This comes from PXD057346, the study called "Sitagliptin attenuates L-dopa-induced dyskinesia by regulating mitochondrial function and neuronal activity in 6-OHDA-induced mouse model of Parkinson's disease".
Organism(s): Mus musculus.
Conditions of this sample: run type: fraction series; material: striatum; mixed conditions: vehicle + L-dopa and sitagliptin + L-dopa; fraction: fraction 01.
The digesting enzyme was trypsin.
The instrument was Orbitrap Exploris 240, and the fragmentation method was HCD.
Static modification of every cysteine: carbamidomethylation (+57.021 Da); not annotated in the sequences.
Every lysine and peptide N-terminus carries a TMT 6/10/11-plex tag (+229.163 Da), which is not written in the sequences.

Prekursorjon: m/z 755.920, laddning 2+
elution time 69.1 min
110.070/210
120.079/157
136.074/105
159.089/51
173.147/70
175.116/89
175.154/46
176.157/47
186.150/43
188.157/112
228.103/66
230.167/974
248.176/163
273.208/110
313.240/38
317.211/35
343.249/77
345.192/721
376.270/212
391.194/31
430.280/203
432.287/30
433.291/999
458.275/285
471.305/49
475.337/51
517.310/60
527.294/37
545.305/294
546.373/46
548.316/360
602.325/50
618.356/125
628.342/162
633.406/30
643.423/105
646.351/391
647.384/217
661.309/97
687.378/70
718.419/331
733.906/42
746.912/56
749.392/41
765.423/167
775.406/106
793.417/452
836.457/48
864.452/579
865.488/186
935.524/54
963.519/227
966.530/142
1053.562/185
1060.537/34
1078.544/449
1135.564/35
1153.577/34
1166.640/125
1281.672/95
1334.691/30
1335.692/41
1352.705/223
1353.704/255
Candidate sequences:
- N[+0.9840]LSTFAVDGK (near certain)
PTMs: deamidation on N1; Matched intensity: 76%; From protein: Glutamine amidotransferase-like class 1 domain-containing protein 3, mitochondrial (Gatd3, Q9D172); Location: 140-149; Species: Mus musculus; Precursor neutral mass: 1509.825 Da
Ions assigned: y1 at 376.270, y2 at 433.291, y3 at 548.316, y4 at 647.384, y5 at 718.419, y6 at 865.488, y7 at 966.530, y8 at 1053.562, y9 at 1166.640, b1 at 345.192, b2 at 458.275, b3 at 545.305, b4 at 646.351, b5 at 793.417, b6 at 864.452, b7 at 963.519, b8 at 1078.544, b9 at 1135.564, b4-H2O at 628.342, b5-H2O at 775.406, b8-H2O at 1060.537, a2 at 430.280, a3 at 517.310, a4 at 618.356, a5 at 765.423, a6 at 836.457, a7 at 935.524, precursor-H2O²⁺ at 746.912, immonium F at 120.079, whole tag at 230.167